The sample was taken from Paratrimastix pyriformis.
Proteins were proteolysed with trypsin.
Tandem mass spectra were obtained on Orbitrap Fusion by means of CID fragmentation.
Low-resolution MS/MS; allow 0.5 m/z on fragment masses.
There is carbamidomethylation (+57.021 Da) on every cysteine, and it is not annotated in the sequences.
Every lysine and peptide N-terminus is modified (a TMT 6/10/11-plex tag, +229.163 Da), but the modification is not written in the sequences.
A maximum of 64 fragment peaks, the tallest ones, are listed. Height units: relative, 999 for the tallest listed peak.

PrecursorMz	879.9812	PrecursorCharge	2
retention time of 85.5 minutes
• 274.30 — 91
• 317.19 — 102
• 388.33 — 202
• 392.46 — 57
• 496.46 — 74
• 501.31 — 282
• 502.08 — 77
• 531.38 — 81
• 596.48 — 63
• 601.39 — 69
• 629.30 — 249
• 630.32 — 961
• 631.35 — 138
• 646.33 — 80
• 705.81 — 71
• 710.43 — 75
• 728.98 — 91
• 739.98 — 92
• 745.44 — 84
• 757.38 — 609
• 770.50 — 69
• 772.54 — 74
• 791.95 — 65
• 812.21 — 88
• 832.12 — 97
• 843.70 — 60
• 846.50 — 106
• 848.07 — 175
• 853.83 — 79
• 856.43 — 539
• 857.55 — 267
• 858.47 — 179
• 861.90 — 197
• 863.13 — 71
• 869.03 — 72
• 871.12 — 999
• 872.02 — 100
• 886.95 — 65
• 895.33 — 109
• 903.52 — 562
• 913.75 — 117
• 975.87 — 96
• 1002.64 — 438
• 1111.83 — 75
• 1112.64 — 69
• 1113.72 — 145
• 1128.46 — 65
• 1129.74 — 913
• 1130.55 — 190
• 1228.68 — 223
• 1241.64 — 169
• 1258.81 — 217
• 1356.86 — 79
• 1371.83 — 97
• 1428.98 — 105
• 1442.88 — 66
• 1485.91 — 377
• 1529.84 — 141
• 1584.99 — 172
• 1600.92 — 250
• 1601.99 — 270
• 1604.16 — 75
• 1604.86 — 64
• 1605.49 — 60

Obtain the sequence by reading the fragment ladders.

The neutral mass of the precursor (m/z 879.9812, 2+) is 1757.948 Da.

y ladder (C-terminus first), start = water + proton (19.018):
y2 274.30: +255.28 = a gap (could be R + V, in either order)
y4 531.38: +257.08 = a gap (could be A + W, or C(+57.02) + P, or E + Q, or R + T, in either order)
y5 630.32: +98.94 = V
y6 745.44: +115.12 = D
y7 846.50: +101.06 = T
y8 903.52: +57.02 = G
y9 1002.64: +99.12 = V
y11 1258.81: +256.17 = a gap consistent with Q + Q
y12 1371.83: +113.02 = L/I
y13 1442.88: +71.05 = A
The last y ion falls 316.08 short of MH+, which corresponds to S with the terminal +229.16

b ions read from the N-terminal end; the starting point is a proton (1.007):
b1 317.19: +316.18 = S with the terminal +229.16
b2 388.33: +71.14 = A
b3 501.31: +112.98 = L/I
b4 629.30: +127.99 = Q
b5 757.38: +128.08 = Q
b6 856.43: +99.05 = V
b7 913.75: +57.32 = G
b9 1129.74: +215.99 = a gap (could be D + T, or E + S, in either order)
b10 1228.68: +98.94 = V
b11 1356.86: +128.18 = Q
b12 1485.91: +129.05 = E
b13 1584.99: +99.08 = V
From: last b ion; to: whole peptide (MH+ - H2O); difference: 155.95 = R

The peptide assignment is SALQQVGTDVQEVR, for which the calculated mass is 1757.947 Da. The masses do not tell L from I, so that choice is not read from the ladders.

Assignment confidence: 0.99
Assigned peaks:
mz,ion
871.12,parent-18^2
630.32,y5
1129.74,b9
757.38,b5
903.52,y8
856.43,b6
1002.64,y9
1485.91,b12
501.31,b3
857.55,b6 13C
629.30,b4
1228.68,b10
1258.81,y11
388.33,b2
1584.99,b13
1241.64,y11-17
1113.72,y10-17
631.35,y5 13C
913.75,b7
846.50,y7
317.19,b1
1371.83,y12
274.30,y2
745.44,y6
531.38,y4
1356.86,b11
601.39,a4
1442.88,y13